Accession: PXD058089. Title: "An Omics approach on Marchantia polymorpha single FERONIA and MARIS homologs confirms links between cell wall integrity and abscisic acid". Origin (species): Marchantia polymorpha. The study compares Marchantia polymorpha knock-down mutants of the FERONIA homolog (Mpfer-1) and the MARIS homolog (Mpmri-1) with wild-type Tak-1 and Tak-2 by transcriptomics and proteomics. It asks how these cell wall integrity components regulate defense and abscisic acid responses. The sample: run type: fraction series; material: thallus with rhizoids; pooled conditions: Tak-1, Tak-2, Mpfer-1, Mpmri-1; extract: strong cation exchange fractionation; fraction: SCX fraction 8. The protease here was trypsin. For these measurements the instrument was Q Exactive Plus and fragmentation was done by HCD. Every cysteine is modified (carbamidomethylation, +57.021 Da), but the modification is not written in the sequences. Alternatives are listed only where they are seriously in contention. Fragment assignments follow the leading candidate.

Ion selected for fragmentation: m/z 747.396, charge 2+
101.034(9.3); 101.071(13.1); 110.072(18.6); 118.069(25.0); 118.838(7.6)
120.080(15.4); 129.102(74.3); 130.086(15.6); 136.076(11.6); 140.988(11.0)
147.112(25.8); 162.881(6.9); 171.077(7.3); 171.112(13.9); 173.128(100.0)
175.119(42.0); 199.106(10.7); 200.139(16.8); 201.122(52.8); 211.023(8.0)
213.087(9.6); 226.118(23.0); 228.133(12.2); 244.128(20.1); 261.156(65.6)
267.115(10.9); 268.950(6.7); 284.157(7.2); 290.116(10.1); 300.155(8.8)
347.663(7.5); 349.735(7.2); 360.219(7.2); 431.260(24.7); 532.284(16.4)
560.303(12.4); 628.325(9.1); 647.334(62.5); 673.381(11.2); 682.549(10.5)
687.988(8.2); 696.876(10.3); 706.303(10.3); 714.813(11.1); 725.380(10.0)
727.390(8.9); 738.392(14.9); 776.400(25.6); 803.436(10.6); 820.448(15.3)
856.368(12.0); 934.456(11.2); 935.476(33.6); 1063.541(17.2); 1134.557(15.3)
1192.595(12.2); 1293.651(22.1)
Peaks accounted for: a2+ (173.13) | y1-H2O+ (129.10) | y2+ (261.16) | y11++ (647.33) | b2+ (201.12) | y8+ (935.48) | y1+ (147.11) | y4+ (431.26) | y11+ (1293.65) | y2-NH3+ (244.13) | b9+ (1063.54) | y9++ (532.28) | y1-NH3+ (130.09) | Imm-F (120.08) | b10+ (1134.56) | y7+ (820.45) | prec-H2O++ (738.39) | AV internal (171.11) | y5+ (560.30) | y10+ (1192.60) | y6+ (673.38) | y7-NH3+ (803.44) | y12++ (696.88) | EAV internal (300.16) | b3-H2O+ (284.16) | y3+ (360.22)
Peptide call: TVTEKDFLEAVNK
Est. probability: 99%
Molecular formula: C66H108N16O23
Intensity explained: 64%
Backbone bonds with an ion: 12 of 12
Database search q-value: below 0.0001
Measured neutral mass: 1492.777 Da